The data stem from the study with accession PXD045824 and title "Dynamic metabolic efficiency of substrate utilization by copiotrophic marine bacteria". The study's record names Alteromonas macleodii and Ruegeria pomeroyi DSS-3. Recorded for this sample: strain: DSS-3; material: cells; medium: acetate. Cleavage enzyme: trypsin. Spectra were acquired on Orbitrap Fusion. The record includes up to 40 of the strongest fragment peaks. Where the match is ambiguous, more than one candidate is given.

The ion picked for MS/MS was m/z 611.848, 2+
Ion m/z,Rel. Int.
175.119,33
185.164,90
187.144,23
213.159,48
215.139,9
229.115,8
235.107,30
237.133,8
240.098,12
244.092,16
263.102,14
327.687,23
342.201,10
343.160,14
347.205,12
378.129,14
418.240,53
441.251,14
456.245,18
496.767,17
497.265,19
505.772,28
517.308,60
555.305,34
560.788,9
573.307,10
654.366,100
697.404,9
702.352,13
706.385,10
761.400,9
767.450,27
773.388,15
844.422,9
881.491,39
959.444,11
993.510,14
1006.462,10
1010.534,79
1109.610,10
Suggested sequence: IVENLHVATAR
Probability correct: 99%
Next best: none in contention
Modifications: none; Calculated mass: 1221.6830 Da; Source protein: Citrate lyase, beta subunit (citE, Q5LXD8); Protein positions: 260-270; Taxon: Ruegeria pomeroyi; Order not fixed by the main ion series: T9-A10
Assignments:
* 175.119 = y1
* 347.205 = y3
* 418.240 = y4
* 517.308 = y5
* 654.366 = y6
* 327.687 = y6^2
* 767.450 = y7
* 881.491 = y8
* 441.251 = y8^2
* 1010.534 = y9
* 505.772 = y9^2
* 1109.610 = y10
* 555.305 = y10^2
* 213.159 = b2
* 342.201 = b3
* 456.245 = b4
* 706.385 = b6
* 993.510 = y9-NH3
* 496.767 = y9-H2O^2
* 185.164 = a2
* 237.133 = int(HV)
* 244.092 = int(EN)
* 343.160 = int(VEN)
* 497.265 = y9-H2O^2 13C